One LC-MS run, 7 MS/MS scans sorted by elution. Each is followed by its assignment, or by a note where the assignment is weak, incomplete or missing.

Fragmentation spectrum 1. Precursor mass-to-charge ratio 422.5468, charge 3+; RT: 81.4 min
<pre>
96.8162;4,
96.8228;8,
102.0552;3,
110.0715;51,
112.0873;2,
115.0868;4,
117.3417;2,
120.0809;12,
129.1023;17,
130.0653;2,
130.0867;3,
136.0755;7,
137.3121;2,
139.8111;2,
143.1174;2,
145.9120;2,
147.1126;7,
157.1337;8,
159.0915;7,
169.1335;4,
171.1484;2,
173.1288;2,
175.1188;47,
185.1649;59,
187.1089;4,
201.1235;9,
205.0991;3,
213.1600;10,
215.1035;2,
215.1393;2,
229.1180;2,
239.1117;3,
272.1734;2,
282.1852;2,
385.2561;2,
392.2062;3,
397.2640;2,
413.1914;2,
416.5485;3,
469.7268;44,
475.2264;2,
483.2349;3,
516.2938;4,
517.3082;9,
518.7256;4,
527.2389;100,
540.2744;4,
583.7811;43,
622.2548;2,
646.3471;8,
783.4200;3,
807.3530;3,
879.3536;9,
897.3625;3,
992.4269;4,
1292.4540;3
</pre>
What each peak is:
- y1, 175.1188
- y8(2+), 469.7268
- y9(2+), 527.2389
- y10(2+), 583.7811
- b2, 213.1600
- y6-17, 622.2548
- y7-18, 807.3530
- y9-17(2+), 518.7256
- a2, 185.1649
- internal ID-28, 201.1235
- internal ID, 229.1180
- R-17 immonium, 112.0873
- W immonium, 159.0915
Sequences that fit:
1) VIDIWAAANDR with a sodium ion in place of a proton (+21.982 Da) (unlocalised), probability 35%

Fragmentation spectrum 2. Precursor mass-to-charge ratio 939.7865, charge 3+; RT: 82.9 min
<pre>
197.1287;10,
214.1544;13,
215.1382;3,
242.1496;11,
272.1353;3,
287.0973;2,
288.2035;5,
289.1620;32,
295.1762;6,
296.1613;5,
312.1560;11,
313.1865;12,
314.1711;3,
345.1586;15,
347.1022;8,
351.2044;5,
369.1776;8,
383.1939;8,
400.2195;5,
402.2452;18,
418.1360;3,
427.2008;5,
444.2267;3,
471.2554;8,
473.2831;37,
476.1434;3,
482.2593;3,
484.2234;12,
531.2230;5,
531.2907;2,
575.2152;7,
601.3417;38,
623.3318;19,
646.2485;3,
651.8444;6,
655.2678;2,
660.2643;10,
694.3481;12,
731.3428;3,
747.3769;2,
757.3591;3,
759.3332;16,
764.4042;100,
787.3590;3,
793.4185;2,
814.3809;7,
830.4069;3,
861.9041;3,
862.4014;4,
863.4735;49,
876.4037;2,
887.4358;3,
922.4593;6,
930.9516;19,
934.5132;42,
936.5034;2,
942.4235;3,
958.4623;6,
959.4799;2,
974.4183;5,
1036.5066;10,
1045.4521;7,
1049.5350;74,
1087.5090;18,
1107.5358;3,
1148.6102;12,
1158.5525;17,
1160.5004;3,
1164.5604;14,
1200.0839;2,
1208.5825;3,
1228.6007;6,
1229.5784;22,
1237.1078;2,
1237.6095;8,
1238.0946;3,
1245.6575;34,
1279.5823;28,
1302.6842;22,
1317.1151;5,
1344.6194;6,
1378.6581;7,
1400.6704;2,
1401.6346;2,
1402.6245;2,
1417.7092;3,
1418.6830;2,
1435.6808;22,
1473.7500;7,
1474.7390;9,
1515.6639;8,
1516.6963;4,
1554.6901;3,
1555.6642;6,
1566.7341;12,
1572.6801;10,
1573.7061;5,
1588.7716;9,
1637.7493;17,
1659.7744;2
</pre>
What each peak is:
- y2, 289.1620
- y3, 402.2452
- y4, 473.2831
- y5, 601.3417
- y6, 764.4042
- y7, 863.4735
- y8, 934.5132
- y9, 1049.5350
- y10, 1148.6102
- y11, 1245.6575
- y11(2+), 623.3318
- y12, 1302.6842
- y12(2+), 651.8444
- y14, 1473.7500
- y15, 1588.7716
- y16(2+), 830.4069
- y23(2+), 1208.5825
- y24(2+), 1237.1078
- y25(2+), 1317.1151
- b3, 345.1586
- b5, 531.2230
- b6, 660.2643
- b7, 759.3332
- b8, 887.4358
- b9, 958.4623
- b10, 1087.5090
- b11, 1158.5525
- b12, 1229.5784
- b13, 1344.6194
- b14, 1401.6346
- b15, 1515.6639
- b16, 1572.6801
- b19(2+), 942.4235
- y2-17, 272.1353
- y6-17, 747.3769
- y23-17(2+), 1200.0839
- y24-17(2+), 1228.6007
- b16-18, 1554.6901
- b16-17, 1555.6642
- b18-17(2+), 876.4037
- a7, 731.3428
- internal PV, 197.1287
- internal N(deam)GN, 287.0973
- internal PVD, 312.1560
- internal QAI, 313.1865
- internal C(cam)GE, 347.1022
- internal GPVD, 369.1776
- internal PVDA, 383.1939
- internal KAEA, 400.2195
- internal AC(cam)GE, 418.1360
- internal C(cam)GEE, 476.1434
- internal PVDAV, 482.2593
Sequences that fit:
1) LAC(cam)GEEVKAEAAN(deam)GNGPVDAVYQAINR, probability 85%
2) LAC(cam)GEEVKAEAANGN(deam)GPVDAVYQAINR, probability 10%
Modifications: carbamidomethylation on C3 and deamidation on N13; Bond coverage: 24 of 26

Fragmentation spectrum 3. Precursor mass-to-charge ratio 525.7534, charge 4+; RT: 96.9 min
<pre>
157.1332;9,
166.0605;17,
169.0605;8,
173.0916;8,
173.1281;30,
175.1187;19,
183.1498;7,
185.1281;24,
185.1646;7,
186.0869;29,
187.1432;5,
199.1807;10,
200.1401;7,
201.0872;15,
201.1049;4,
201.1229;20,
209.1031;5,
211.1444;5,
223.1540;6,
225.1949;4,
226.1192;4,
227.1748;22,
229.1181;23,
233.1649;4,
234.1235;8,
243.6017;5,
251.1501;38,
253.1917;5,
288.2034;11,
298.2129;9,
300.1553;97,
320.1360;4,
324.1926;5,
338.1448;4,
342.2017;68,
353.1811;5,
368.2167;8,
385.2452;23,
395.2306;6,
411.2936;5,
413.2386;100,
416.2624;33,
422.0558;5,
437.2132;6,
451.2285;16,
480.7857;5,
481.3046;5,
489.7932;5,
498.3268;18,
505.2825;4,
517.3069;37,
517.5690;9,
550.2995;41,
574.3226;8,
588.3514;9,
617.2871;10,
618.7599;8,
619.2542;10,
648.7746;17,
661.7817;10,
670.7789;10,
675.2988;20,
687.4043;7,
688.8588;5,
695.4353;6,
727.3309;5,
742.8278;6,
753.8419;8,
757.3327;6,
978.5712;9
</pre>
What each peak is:
- y1, 175.1187
- y2, 288.2034
- y3, 416.2624
- y4, 517.3069
- y5, 588.3514
- y11(2+), 670.7789
- y12(2+), 727.3309
- b2, 251.1501
- b4, 451.2285
- b4(2+), 226.1192
- b5, 550.2995
- b12(2+), 675.2988
- y10-17(2+), 618.7599
- y11-18(2+), 661.7817
- a2, 223.1540
- internal AEV, 300.1553
- internal HAE-18, 320.1360
- internal HAE, 338.1448
- internal HAEV, 437.2132
Sequences that fit:
1) IHAEVPLSEMFGYATQLR + a calcium ion in place of two protons (+37.947 Da) (site open), probability 90%

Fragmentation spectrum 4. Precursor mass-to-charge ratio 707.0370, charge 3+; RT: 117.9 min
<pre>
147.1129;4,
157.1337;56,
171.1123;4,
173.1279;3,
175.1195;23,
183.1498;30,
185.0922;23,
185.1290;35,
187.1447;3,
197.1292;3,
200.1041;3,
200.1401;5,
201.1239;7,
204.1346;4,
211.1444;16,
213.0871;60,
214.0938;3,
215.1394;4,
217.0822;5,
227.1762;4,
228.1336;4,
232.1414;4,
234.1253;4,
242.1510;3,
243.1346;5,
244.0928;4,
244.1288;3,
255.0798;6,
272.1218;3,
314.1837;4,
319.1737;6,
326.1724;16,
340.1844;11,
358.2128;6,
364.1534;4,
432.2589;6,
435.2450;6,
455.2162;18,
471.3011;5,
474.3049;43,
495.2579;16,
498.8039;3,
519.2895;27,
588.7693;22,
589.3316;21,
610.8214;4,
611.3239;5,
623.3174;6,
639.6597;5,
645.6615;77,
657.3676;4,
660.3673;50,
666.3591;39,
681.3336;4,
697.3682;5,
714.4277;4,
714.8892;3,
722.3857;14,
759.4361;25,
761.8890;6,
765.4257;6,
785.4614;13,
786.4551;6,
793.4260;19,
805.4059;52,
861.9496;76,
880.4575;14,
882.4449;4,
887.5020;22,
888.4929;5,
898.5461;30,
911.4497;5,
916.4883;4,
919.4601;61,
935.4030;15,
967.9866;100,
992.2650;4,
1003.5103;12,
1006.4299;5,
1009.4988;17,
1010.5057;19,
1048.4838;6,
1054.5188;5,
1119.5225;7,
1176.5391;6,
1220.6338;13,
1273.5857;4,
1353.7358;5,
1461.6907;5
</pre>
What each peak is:
- y1, 175.1195
- y4, 474.3049
- y5, 589.3316
- y6, 660.3673
- y7, 759.4361
- y8, 887.5020
- y12(2+), 697.3682
- y13(2+), 761.8890
- y14(2+), 805.4059
- y15(2+), 861.9496
- y16(2+), 919.4601
- y17(2+), 967.9866
- y17(3+), 645.6615
- y18(2+), 1003.5103
- b2, 185.1290
- b9, 1006.4299
- b10, 1119.5225
- y8-18(2+), 435.2450
- a2, 157.1337
- internal VA, 171.1123
- internal LS-28, 173.1279
- internal PD-28, 185.0922
- internal QV-28, 200.1401
- internal LS, 201.1239
- internal PD, 213.0871
- internal EL-28, 215.1394
- internal SE, 217.0822
- internal LI, 227.1762
- internal QV, 228.1336
- internal IQ, 242.1510
- internal EL, 243.1346
- internal PDL, 326.1724
Sequences that fit:
1) IAPDLSEEELIQVADSLVR + a sodium ion in place of a proton (+21.982 Da) (site open), probability 90%

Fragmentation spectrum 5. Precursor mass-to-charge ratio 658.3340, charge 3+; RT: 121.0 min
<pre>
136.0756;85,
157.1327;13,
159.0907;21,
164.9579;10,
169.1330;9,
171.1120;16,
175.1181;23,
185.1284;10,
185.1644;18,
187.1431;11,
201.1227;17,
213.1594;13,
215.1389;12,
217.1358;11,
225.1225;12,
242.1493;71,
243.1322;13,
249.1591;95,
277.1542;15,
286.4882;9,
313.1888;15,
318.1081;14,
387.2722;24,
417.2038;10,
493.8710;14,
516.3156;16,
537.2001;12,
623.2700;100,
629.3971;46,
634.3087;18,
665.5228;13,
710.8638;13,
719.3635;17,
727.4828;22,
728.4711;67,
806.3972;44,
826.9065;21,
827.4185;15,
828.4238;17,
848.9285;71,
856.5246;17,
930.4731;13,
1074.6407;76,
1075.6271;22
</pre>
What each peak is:
- y1, 175.1181
- y3, 387.2722
- y4, 516.3156
- y5, 629.3971
- y6, 728.4711
- y12(2+), 710.8638
- y14(2+), 848.9285
- y15(2+), 930.4731
- b2, 277.1542
- a2, 249.1591
- Y immonium, 136.0756
Sequences that fit:
1) LYFEPVTLEDVLEIVR plus a calcium ion in place of two protons (+37.947 Da), site not determined, probability 90%

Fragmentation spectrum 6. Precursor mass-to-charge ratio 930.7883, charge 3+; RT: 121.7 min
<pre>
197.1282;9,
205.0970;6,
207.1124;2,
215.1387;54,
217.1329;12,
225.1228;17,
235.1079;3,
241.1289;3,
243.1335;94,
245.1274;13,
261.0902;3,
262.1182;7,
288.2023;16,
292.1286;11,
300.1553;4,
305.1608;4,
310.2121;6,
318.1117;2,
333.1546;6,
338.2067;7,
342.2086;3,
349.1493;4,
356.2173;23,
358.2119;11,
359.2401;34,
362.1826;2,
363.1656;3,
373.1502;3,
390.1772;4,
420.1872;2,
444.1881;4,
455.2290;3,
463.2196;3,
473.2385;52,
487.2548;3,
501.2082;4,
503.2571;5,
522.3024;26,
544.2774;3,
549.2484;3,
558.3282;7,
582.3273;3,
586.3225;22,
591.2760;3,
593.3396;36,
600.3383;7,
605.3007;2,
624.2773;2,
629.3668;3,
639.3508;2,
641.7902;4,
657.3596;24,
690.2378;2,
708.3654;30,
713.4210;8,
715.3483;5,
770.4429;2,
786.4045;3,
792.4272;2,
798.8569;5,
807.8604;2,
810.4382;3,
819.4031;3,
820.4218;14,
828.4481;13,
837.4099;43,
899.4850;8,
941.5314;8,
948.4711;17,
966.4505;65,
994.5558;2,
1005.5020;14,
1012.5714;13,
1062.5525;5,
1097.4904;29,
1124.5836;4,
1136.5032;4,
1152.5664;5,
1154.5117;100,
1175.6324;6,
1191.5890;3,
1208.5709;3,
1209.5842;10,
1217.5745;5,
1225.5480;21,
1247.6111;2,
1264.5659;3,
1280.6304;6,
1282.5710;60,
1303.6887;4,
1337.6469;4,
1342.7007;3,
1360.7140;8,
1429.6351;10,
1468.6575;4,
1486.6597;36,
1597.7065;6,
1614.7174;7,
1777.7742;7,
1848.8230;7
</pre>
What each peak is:
- y2, 288.2023
- y3, 359.2401
- y4, 522.3024
- y5, 593.3396
- y6, 708.3654
- y7, 837.4099
- y8, 966.4505
- y9, 1097.4904
- y9(2+), 549.2484
- y10, 1154.5117
- y11, 1225.5480
- y12, 1282.5710
- y12(2+), 641.7902
- y13, 1429.6351
- y14, 1486.6597
- y15, 1614.7174
- y15(2+), 807.8604
- y16, 1777.7742
- y17, 1848.8230
- y22(2+), 1217.5745
- b2, 243.1335
- b3, 356.2173
- b5, 600.3383
- b6, 713.4210
- b7, 828.4481
- b8, 941.5314
- b9, 1012.5714
- b10, 1175.6324
- b11, 1303.6887
- b12, 1360.7140
- y3-17, 342.2086
- y7-18, 819.4031
- y10-18, 1136.5032
- y12-18, 1264.5659
- y14-18, 1468.6575
- y15-18(2+), 798.8569
- y22-18(2+), 1208.5709
- b2-18, 225.1228
- b3-18, 338.2067
- b5-18, 582.3273
- b7-18, 810.4382
- b9-18, 994.5558
- b12-18, 1342.7007
- a2, 215.1387
- internal GF, 205.0970
- internal AY-28, 207.1124
- internal PF-28, 217.1329
- internal AY, 235.1079
- internal PF, 245.1274
- internal ME, 261.0902
- internal GFG, 262.1182
- internal YQ, 292.1286
- internal DIA, 300.1553
- internal GME, 318.1117
- internal QGF, 333.1546
- internal YQG, 349.1493
- internal IPF, 358.2119
- internal AYQ, 363.1656
- internal QGFG, 390.1772
- internal AYQG, 420.1872
- internal DIAY, 463.2196
- internal PFLD, 473.2385
- internal PFLDI, 586.3225
- internal PFLDIA, 657.3596
Sequences that fit:
1) ELIPFLDIAYQGFGAGMEEDAYAIR via the M+1 peak, probability 99%
Modifications: none; Bond coverage: 21 of 24

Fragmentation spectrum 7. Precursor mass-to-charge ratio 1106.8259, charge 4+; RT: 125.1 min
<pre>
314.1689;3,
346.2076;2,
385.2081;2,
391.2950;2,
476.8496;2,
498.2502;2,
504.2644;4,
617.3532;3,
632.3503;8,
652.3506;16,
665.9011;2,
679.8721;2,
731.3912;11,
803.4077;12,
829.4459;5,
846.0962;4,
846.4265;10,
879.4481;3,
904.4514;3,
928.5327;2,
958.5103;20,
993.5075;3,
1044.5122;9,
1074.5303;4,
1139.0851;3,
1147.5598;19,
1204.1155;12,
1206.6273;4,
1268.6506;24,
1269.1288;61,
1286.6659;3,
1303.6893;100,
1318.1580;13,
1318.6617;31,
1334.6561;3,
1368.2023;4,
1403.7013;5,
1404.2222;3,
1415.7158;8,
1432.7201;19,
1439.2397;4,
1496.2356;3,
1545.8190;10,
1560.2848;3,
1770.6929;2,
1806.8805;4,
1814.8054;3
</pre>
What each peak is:
- y4, 504.2644
- y5, 617.3532
- y6, 731.3912
- y9, 958.5103
- y11, 1206.6273
- y12, 1303.6893
- y12(2+), 652.3506
- y13, 1432.7201
- y14, 1545.8190
- b6, 632.3503
- b9, 993.5075
- b15(2+), 846.4265
- b16, 1806.8805
- b20(2+), 1147.5598
- b21(2+), 1204.1155
- b22(2+), 1268.6506
- b22(3+), 846.0962
- b23(2+), 1318.1580
- y12-17, 1286.6659
- y13-17, 1415.7158
- internal ALE, 314.1689
- internal GIDV, 385.2081
- b23(2+) 13C, 1318.6617
Sequences that fit:
1) KFAGIDVFDIEVDELDPDKFIEVVAALEPTFGGINLEDIK via the M+3 peak, probability 90%
Modifications: none; Bond coverage: 16 of 39

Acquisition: The biological source of the sample is Escherichia coli. Experimental condition: strain: K-12; material: cell pellet; medium: M9 minimal medium with glucose. The proteins underwent trypsin digestion. Spectra from Q Exactive Plus, fragmentation method HCD.